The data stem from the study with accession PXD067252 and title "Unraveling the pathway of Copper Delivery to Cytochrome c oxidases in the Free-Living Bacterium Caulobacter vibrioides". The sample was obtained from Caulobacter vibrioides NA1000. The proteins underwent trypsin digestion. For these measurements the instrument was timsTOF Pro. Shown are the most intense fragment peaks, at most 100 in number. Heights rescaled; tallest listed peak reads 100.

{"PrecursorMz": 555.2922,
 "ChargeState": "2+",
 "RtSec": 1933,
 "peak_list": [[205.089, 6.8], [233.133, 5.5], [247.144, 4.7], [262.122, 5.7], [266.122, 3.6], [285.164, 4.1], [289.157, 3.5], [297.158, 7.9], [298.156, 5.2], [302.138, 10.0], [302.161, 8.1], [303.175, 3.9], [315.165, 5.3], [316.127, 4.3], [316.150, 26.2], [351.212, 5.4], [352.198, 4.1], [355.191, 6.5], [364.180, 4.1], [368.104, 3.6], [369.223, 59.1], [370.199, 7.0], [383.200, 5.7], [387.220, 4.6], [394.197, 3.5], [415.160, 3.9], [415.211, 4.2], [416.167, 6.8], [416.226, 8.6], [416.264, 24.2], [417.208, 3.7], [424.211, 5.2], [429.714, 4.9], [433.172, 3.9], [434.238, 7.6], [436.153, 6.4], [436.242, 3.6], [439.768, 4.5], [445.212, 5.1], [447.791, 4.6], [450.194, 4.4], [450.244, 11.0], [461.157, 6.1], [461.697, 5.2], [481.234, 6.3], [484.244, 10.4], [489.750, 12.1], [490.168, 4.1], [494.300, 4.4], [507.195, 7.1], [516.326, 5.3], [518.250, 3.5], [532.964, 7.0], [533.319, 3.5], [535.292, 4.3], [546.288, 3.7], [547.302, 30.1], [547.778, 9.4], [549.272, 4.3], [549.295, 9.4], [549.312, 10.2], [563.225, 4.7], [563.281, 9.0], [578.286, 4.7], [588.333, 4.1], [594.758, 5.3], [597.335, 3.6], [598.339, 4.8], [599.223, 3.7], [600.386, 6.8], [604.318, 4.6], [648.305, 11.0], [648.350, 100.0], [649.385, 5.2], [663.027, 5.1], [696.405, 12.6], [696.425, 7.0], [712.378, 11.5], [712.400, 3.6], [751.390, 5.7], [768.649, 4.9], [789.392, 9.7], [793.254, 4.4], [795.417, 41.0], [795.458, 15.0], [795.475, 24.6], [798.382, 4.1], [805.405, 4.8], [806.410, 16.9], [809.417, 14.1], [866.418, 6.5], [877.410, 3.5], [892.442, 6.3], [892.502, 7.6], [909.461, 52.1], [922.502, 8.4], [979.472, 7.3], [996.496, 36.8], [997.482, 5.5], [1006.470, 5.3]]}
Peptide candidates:
1) LSNFTMIQR - favoured, 65%
2) ISNFTMIQR - outside chance, 30%
Fragment ions under the best match: y5+ (648.350); y7+ (909.461); y6+ (795.417); y8+ (996.496); y4+ (547.302); y3+ (416.264); y8-H2O++ (489.750); b7-H2O+ (789.392); b5+ (563.281); b3-H2O+ (297.158); y8-NH3+ (979.472); y7-NH3+ (892.442); b3+ (315.165); b4-NH3+ (445.212); y2-H2O+ (285.164); y2+ (303.175); precursor-H2O++ (546.288)
Looks chimeric with: TDVVVIDPPR, 2+, precursor 555.81. Ions: b3+ (316.150); y3+ (369.223); y5+ (597.335); y6+ (696.405); y7+ (795.475)